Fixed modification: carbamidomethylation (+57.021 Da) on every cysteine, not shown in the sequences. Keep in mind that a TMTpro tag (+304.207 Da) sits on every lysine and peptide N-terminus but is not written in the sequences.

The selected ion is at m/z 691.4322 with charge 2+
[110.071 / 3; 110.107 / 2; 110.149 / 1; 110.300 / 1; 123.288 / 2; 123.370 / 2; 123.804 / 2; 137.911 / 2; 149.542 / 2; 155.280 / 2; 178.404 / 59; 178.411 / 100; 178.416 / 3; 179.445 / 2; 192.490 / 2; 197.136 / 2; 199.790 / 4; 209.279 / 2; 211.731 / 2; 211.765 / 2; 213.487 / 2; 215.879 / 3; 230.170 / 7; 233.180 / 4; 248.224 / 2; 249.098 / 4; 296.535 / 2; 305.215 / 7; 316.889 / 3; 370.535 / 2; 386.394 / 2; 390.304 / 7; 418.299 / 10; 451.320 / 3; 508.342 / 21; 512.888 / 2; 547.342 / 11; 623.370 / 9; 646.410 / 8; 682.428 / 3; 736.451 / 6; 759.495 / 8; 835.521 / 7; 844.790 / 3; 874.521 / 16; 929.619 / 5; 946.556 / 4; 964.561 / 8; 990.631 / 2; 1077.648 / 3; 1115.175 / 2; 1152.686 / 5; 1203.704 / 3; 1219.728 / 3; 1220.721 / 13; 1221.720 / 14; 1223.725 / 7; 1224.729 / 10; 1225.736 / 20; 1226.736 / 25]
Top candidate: IEVIDGK - moderate; alternatively LEVLDGK - very weak
Leucine and isoleucine cannot be told apart here.
Precursor neutral mass: 1380.850 Da
Labelled peaks, taking the likeliest candidate:
451.320: y1
508.342: y2
623.370: y3
736.451: y4
835.521: y5
964.561: y6
418.299: b1
547.342: b2
646.410: b3
759.495: b4
874.521: b5
946.556: y6-H2O
390.304: a1
682.428: prec-H2O++
305.215: tag ion

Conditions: The sample material stems from Homo sapiens. Conditions of this sample: strain: HCT116; material: cell lysate; extract: soluble fraction after 48-58 °C heat gradient; multiplexed treatments: water control, O-acetyl-ADP-ribose, ADP-ribose, nicotinamide, NAD, AMP (1 mM each). Proteolysis: trypsin. The mass spectrometer used was Orbitrap Fusion Lumos, with HCD as the fragmentation method.